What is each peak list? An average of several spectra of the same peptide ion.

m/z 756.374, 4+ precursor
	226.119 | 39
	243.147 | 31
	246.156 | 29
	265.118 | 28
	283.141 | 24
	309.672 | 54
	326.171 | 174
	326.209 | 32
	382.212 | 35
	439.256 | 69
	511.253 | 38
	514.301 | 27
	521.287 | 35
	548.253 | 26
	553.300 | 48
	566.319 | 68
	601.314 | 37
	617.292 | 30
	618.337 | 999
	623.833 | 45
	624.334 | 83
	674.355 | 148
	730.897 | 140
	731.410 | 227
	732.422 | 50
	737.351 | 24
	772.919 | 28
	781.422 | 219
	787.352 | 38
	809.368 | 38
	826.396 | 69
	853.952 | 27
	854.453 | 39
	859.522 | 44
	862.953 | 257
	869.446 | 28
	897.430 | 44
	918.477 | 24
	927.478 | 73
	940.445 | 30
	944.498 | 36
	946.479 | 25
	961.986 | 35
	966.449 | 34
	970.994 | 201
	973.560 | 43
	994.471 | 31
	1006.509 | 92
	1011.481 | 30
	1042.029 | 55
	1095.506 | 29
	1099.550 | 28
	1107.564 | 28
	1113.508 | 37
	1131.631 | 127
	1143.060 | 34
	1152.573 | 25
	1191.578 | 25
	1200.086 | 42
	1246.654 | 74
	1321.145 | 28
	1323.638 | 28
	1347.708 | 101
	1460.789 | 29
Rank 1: GQPVELNSDAASEYTLTDGTNKIPFQAR (prob. 99%)
Calculated monoisotopic mass: 3021.4680 Da; Cleavages seen: 22 of 27; Stretches of unproven order: G1-Q2, G19-T20, K22-I23, F25-Q26, A27-R28
Fragment matches:
- QP internal, 226.119
- NK internal, 243.147
- y2, 246.156
- YT internal, 265.118
- b3, 283.141
- y5++, 309.672
- PVE internal, 326.171
- b4, 382.212
- PVEL internal, 439.256
- b5, 511.253
- y4, 521.287
- PVELN internal, 553.300
- y10++, 566.319
- y5-NH3, 601.314
- y5, 618.337
- y11++, 623.833
- b6, 624.334
- y12++, 674.355
- y13++, 730.897
- y13++ 13C, 731.410
- y14++, 781.422
- y15-H2O++, 853.952
- y15-H2O++ 13C, 854.453
- y7, 859.522
- y15++, 862.953
- y16-H2O++, 918.477
- y16++, 927.478
- b9, 940.445
- y26+++, 946.479
- y17-H2O++, 961.986
- y17++, 970.994
- y8, 973.560
- y18++, 1006.509
- b10, 1011.481
- y19++, 1042.029
- y20++, 1099.550
- y10, 1131.631
- y21++, 1143.060
- y22-NH3++, 1191.578
- y22++, 1200.086
- y11, 1246.654
- y24++, 1321.145
- y12, 1347.708
- y13, 1460.789

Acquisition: The sample comes from Escherichia coli. Frag. method: HCD.